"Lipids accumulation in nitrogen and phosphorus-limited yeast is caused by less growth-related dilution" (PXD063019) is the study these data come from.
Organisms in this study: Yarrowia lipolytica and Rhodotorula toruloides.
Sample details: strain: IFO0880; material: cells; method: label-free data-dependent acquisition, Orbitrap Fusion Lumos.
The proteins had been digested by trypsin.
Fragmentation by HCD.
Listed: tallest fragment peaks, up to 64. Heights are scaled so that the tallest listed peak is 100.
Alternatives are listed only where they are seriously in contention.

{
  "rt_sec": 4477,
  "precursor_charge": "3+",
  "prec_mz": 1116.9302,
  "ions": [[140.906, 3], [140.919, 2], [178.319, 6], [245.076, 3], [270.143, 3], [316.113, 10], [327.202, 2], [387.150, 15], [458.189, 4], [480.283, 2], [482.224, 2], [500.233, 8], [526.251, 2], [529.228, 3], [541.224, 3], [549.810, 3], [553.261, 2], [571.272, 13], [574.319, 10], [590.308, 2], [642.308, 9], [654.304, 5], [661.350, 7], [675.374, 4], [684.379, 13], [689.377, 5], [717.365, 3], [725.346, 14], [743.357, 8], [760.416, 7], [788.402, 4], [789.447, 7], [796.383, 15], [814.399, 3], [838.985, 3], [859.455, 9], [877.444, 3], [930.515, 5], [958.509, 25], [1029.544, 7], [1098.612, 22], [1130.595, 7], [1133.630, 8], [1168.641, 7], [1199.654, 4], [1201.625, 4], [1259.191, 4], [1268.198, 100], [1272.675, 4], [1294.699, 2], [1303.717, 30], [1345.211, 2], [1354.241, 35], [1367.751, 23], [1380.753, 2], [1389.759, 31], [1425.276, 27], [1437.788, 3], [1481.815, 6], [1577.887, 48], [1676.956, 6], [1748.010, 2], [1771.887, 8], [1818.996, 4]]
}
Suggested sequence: DEAALAATAPTAPAAHAAAVPLPATPAAVVSPAASTK
Match probability: 99%
Theoretical neutral mass: 3347.7725 Da | Precursor error: -1.1 ppm | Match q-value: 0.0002 | Protein: BY PROTMAP: gi|472583799|gb|EMS21423.1| epidermal growth factor receptor substrate 15 [Rhodosporidium toruloides NP11] gi|647402217|emb|CDR48498.1| RHTO0S18e01376g1_1 [Rhodosporidium toruloides] (FGENESH: predicted gene_4.77, A0A0K3CD12) | Position in protein: 729-765 | Protein's organism: Rhodotorula toruloides | Residues the ladder does not order: D1-E2, P10-A12, P13-A19, P21-L22, P23-A24, P26-A27, A28-V29, P32-K37
Peak annotations:
b2	245.076
internal-TAP	270.143
b3	316.113
internal-AALA	327.202
b4	387.150
internal-PLPAT	480.283
b5-H2O	482.224
b5	500.233
y12(2+)	549.810
b6-H2O	553.261
b6	571.272
y6	574.319
b7	642.308
y7	661.350
y15-H2O(2+)	675.374
y15(2+)	684.379
b8-H2O	725.346
b8	743.357
y8	760.416
y17(2+)	789.447
b9-H2O	796.383
b9	814.399
y18(2+)	838.985
b20-H2O(2+)	877.444
y10	930.515
y12	1098.612
y25(2+)	1133.630
y13	1199.654
y28-H2O(2+)	1259.191
y28(2+)	1268.198
y29(2+)	1303.717
y30(2+)	1354.241
y15	1367.751
y31-H2O(2+)	1380.753
y31(2+)	1389.759
y32(2+)	1425.276
y33(2+)	1481.815
y17	1577.887
y18	1676.956
b20	1771.887